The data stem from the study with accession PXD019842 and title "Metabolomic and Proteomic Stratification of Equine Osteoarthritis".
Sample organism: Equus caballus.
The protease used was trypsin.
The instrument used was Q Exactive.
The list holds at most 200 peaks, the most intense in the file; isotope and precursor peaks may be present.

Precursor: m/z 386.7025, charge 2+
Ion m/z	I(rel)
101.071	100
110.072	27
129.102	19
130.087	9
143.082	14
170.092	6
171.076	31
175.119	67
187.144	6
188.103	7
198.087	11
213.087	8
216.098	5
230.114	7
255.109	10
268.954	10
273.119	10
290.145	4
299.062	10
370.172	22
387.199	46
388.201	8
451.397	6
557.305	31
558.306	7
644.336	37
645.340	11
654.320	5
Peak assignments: [(101.07, "a(1)+"), (175.12, "y(1)+"), (644.34, "y(6)+"), (557.31, "y(5)+"), (370.17, "b(4)+"), (645.34, "y(6)+ 13C"), (198.09, "b(2)-H2O+"), (188.10, "a(2)+"), (558.31, "y(5)+ 13C"), (216.10, "b(2)+")]
Peptide call: QSPGVER
How sure: 70%
Could also be: ASGPGEVR (confidence 10%)
More than one sequence is compatible with the scan.